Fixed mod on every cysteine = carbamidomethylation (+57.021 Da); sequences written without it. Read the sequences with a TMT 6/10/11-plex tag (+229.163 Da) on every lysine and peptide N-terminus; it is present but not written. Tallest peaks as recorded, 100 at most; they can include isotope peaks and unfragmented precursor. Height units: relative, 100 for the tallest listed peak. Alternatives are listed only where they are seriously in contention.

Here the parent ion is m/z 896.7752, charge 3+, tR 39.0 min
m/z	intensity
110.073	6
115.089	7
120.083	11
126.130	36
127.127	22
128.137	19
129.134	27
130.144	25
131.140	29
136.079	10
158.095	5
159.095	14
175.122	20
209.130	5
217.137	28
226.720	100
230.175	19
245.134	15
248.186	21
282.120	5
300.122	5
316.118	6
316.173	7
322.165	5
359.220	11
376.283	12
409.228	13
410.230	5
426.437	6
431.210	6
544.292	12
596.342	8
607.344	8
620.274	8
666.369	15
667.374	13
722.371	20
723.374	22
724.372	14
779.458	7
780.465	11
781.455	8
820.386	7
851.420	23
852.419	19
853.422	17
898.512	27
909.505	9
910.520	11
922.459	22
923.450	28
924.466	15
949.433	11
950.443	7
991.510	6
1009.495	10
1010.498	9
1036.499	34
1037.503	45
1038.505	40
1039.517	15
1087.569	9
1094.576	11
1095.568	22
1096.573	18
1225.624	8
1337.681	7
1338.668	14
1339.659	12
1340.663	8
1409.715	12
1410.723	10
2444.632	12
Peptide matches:
- ETFDEANPFANEGEEIASVAYR	almost certain
PTMs: only the fixed ones; Elemental formula: C115[13C]4H175N28[15N]O42; Calculated monoisotopic mass: 2687.2554 Da; Precursor error: +18.0 ppm; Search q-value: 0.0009; Measured neutral mass: 2687.304 Da
Explained peaks: y1 at 175.122; y3 at 409.228; y6 at 666.369; y7 at 779.458; y10 at 1094.576; y12 at 1337.681; b1 at 359.220; b3 at 607.344; b4 at 722.371; b5 at 851.420; b6 at 922.459; b7 at 1036.499; y1-NH3 at 158.095; internal DEA at 316.118; internal PFA at 316.173; F immonium at 120.083; Y immonium at 136.079; whole tag at 230.175; tag reporter at 126.130; tag reporter at 127.127; tag reporter at 128.137; tag reporter at 129.134; tag reporter at 130.144; tag reporter at 131.140; y3 isotope at 410.230; b5 isotope at 852.419; b5 2nd isotope at 853.422

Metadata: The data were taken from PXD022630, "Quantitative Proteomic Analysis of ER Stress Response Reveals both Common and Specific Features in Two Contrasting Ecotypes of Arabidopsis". Organism: Arabidopsis thaliana. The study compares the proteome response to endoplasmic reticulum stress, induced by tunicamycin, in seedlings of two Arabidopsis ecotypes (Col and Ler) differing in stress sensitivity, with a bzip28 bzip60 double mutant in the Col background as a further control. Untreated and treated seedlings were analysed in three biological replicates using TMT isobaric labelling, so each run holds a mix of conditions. Digestion protease: trypsin. The peptide ions were fragmented by HCD; the mass spectrometer was Q Exactive.